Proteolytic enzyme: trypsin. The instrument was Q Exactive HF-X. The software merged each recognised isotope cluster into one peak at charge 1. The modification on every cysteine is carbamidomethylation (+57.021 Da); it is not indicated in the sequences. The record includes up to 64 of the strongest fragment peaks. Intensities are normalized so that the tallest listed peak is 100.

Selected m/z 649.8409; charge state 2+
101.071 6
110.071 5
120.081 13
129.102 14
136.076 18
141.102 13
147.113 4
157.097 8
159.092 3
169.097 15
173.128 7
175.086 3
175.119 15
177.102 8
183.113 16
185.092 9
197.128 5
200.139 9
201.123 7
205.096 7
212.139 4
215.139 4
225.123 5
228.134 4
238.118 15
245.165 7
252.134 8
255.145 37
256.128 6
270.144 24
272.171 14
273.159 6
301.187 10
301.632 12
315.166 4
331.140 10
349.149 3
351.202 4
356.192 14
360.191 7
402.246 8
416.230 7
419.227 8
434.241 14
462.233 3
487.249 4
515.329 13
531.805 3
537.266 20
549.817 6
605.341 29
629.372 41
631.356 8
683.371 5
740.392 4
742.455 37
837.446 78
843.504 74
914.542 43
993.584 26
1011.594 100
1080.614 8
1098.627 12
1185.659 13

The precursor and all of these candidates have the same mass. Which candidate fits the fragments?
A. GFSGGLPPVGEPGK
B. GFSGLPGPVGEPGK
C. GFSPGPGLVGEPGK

GFSGLPGPVGEPGK, listed as B. Match counts for b and y ions: 6 for A, 10 for B and 4 for C.

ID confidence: 99%
Annotated peaks: 120.08 -> Imm-F | 129.10 -> y1-H2O | 147.11 -> y1 | 177.10 -> a2 | 205.10 -> b2 | 301.19 -> y3 | 331.14 -> b4-H2O | 349.15 -> b4 | 419.23 -> y9^2 | 434.24 -> a5 | 462.23 -> b5 | 487.25 -> y5 | 683.37 -> y7 | 740.39 -> y8 | 837.45 -> y9